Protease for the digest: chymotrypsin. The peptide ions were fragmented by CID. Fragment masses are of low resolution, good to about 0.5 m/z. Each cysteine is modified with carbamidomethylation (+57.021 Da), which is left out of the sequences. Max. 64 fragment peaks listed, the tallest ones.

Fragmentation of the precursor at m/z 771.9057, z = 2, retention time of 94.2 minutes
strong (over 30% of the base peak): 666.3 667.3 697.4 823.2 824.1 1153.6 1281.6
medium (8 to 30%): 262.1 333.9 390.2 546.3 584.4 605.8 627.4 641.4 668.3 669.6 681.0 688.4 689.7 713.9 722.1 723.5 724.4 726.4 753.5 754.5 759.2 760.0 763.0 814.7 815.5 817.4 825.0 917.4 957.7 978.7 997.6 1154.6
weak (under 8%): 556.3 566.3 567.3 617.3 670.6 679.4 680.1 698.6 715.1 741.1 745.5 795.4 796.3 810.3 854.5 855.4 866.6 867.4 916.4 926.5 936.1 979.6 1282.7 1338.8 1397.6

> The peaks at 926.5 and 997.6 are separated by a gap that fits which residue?
With a residue mass of 71.0, alanine (A) matches the gap of 71.1.

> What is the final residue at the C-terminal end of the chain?
W (tryptophan).

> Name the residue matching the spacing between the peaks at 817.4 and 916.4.
The distance between the peaks is 99.0, which fits the residue mass of valine (V), 99.1.

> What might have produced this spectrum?
IASAAAAAVEAARGAGW - almost certain

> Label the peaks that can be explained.
- y2, 262.1
- y4, 390.2
- y5, 546.3
- b7, 556.3
- b14²⁺, 605.8
- y6, 617.3
- b8, 627.4
- b15²⁺, 641.4
- y15²⁺, 680.1
- y7, 688.4
- b9, 726.4
- precursor-H2O²⁺, 763.0
- y8, 817.4
- b10, 855.4
- y9, 916.4
- b11, 926.5
- b12, 997.6
- b13, 1153.6
- b13 iso1, 1154.6
- b15, 1281.6
- b15 iso1, 1282.7
- b16, 1338.8

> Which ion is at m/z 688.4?
The peak at m/z 688.4 belongs to y7, i.e. the last 7 residues (AARGAGW), charge 1+.

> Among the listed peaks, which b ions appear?
b7, b8, b9, b10, b11, b12, b13, b14, b15 and b16.

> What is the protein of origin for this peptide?
Nicotinate-nucleotide pyrophosphorylase [carboxylating] (QPRT, Q15274), residues 114 to 130.